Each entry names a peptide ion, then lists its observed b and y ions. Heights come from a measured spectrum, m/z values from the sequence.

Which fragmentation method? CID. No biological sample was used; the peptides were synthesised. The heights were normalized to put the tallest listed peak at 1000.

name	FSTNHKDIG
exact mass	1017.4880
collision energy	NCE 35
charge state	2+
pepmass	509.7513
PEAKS
{189.123, 80} <y2>
{216.626, 10} <y4^2>
{235.108, 40} <b2>
{342.177, 10} <y6^2>
{358.180, 10} <b6^2>
{392.701, 230} <y7^2>
{415.693, 180} <b7^2>
{432.245, 260} <y4>
{436.217, 220} <y8^2>
{450.198, 40} <b4>
{472.235, 1000} <b8^2>
{569.304, 70} <y5>
{587.257, 60} <b5>
{683.347, 40} <y6>
{715.352, 60} <b6>
{784.395, 110} <y7>
{830.379, 90} <b7>
{871.427, 60} <y8>

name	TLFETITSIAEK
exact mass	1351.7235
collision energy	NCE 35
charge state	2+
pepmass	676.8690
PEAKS
{215.139, 70} <b2>
{276.155, 20} <y2>
{347.193, 70} <y3>
{362.207, 50} <b3>
{431.748, 20} <y8^2>
{460.277, 60} <y4>
{491.250, 70} <b4>
{496.269, 20} <y9^2>
{547.309, 180} <y5>
{569.803, 410} <y10^2>
{592.298, 80} <b5>
{626.345, 110} <y11^2>
{648.356, 1000} <y6>
{705.382, 70} <b6>
{761.440, 190} <y7>
{806.429, 70} <b7>
{862.488, 220} <y8>
{893.461, 30} <b8>
{991.531, 180} <y9>
{1006.546, 20} <b9>
{1077.583, 20} <b10>
{1138.599, 420} <y10>
{1206.625, 20} <b11>

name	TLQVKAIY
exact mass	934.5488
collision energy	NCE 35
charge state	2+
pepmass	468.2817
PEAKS
{182.081, 510} <y1>
{215.139, 390} <b2>
{295.165, 40} <y2>
{343.198, 80} <b3>
{361.216, 260} <y6^2>
{377.745, 120} <b7^2>
{417.758, 40} <y7^2>
{442.266, 90} <b4>
{494.297, 120} <y4>
{570.361, 20} <b5>
{593.366, 320} <y5>
{641.398, 90} <b6>
{721.424, 1000} <y6>
{754.482, 930} <b7>

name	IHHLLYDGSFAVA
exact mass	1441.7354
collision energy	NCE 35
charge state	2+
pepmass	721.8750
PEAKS
{592.298, 50} <b10^2>
{614.377, 50} <b5>
{627.817, 660} <b11^2>
{666.309, 20} <y7>
{677.351, 1000} <b12^2>
{777.441, 30} <b6>
{829.373, 30} <y8>
{892.468, 40} <b7>
{1036.521, 20} <b9>
{1183.589, 20} <b10>
{1254.627, 60} <b11>

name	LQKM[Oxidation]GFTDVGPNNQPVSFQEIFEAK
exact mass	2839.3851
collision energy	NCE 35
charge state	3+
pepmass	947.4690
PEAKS
{347.193, 20} <y3>
{432.727, 20} <y7^2>
{494.261, 100} <y4>
{506.261, 10} <y8^2>
{517.280, 20} <b4>
{518.760, 40} <b9^2>
{574.302, 20} <b5>
{595.797, 20} <b11^2>
{599.311, 20} <y10^2>
{607.345, 60} <y5>
{647.838, 190} <y11^2>
{652.819, 30} <b12^2>
{709.840, 90} <b13^2>
{711.867, 30} <y12^2>
{721.370, 70} <b6>
{736.388, 90} <y6>
{768.888, 40} <y13^2>
{773.870, 290} <b14^2>
{822.418, 140} <b7>
{825.910, 50} <y14^2>
{864.446, 160} <y7>
{871.930, 190} <b16^2>
{874.436, 310} <y15^2>
{902.947, 860} <y16^2>
{915.446, 270} <b17^2>
{937.445, 120} <b8>
{952.481, 20} <y17^2>
{988.980, 90} <b18^2>
{1009.995, 40} <y18^2>
{1011.515, 120} <y8>
{1036.513, 310} <b9>
{1053.010, 40} <b19^2>
{1060.518, 100} <y19^2>
{1093.535, 160} <b10>
{1098.547, 400} <y9>
{1117.531, 60} <b20^2>
{1134.053, 40} <y20^2>
{1162.563, 60} <y21^2>
{1174.073, 50} <b21^2>
{1190.587, 40} <b11>
{1197.615, 120} <y10>
{1236.081, 60} <y22^2>
{1294.668, 1000} <y11>
{1300.129, 180} <y23^2>
{1304.630, 50} <b12>
{1312.129, 40} <b23^2>
{1347.647, 20} <b24^2>
{1364.158, 20} <y24^2>
{1418.673, 50} <b13>
{1422.726, 40} <y12>
{1536.769, 30} <y13>
{1546.732, 60} <b14>
{1747.865, 20} <y15>

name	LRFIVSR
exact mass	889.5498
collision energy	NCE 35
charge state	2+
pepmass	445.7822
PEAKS
{175.119, 350} <y1>
{262.151, 110} <y2>
{270.192, 190} <b2>
{315.210, 20} <b5^2>
{358.726, 60} <b6^2>
{361.219, 210} <y3>
{389.240, 270} <y6^2>
{417.261, 180} <b3>
{474.303, 260} <y4>
{530.345, 170} <b4>
{621.372, 1000} <y5>
{629.413, 430} <b5>
{716.445, 300} <b6>
{777.473, 30} <y6>